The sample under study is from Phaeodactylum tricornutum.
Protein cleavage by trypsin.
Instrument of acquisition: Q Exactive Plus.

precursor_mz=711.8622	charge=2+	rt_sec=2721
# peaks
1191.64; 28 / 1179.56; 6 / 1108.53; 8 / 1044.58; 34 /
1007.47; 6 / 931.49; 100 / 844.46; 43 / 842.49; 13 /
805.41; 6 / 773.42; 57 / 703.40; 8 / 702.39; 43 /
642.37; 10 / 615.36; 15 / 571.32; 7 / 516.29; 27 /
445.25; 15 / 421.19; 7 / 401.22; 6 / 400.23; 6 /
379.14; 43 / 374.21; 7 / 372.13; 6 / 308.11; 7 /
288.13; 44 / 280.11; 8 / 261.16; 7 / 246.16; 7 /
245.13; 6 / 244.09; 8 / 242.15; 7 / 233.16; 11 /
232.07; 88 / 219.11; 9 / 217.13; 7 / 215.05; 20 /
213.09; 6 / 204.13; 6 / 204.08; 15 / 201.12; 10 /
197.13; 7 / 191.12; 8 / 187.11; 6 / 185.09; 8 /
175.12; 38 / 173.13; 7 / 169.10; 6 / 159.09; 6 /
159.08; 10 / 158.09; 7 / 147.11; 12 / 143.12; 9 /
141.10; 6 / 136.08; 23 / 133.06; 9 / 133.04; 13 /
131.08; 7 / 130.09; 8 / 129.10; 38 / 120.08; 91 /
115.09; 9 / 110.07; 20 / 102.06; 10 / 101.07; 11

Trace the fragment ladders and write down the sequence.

Taking the precursor at m/z 711.8622 with its charge of 2+, we get a neutral mass of 1421.710 Da.

y fragments, read from the C-terminus, starting with one water and one proton (19.018):
y1 175.12: +156.10 = R
y2 246.16: +71.04 = A
y3 374.21: +128.05 = Q
y4 445.25: +71.04 = A
y5 516.29: +71.04 = A
y6 615.36: +99.07 = V
y7 702.39: +87.03 = S
y8 773.42: +71.03 = A
y9 844.46: +71.04 = A
y10 931.49: +87.03 = S
y11 1044.58: +113.09 = L/I
y12 1191.64: +147.06 = F
Subtracting the last y ion from MH+: 231.08 = a gap that could be A + C(+57.02)

b ions, from the N-terminus, starting at a proton (1.007):
b2 232.07: +231.06 = a gap that could be A + C(+57.02)
b3 379.14: +147.07 = F

Putting the steps together: [gap 231.06]FLSAASVAAQAR. This is not a full sequence. Each L may be isoleucine.

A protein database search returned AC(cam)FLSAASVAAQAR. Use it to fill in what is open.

231.06 = AC(cam) (calculated 231.068)
Total: 1421.709 Da calculated, 1421.710 Da from the precursor.

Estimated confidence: very high, 99%
Peak annotations: 931.49 [y10+]; 120.08 [F immonium]; 232.07 [b2+]; 773.42 [y8+]; 702.39 [y7+]; 379.14 [b3+]; 844.46 [y9+]; 175.12 [y1+]; 1044.58 [y11+]; 1191.64 [y12+]; 516.29 [y5+]; 445.25 [y4+]; 204.08 [a2+]; 615.36 [y6+]; 133.04 [C(cam) immonium]; 233.16 [internal-FL-CO]; 101.07 [Q immonium]; 159.08 [internal-SA]; 201.12 [internal-LS]; 280.11 [internal-C(cam)F-CO]; 261.16 [internal-FL]; 246.16 [y2+]; 242.15 [internal-VAA]; 158.09 [y1-NH3+]; 308.11 [internal-C(cam)F]; 173.13 [internal-LS-CO]; 374.21 [y3+]; 421.19 [internal-C(cam)FL]; 131.08 [internal-SA-CO]; 187.11 [internal-SV]; 169.10 [internal-SV-H2O]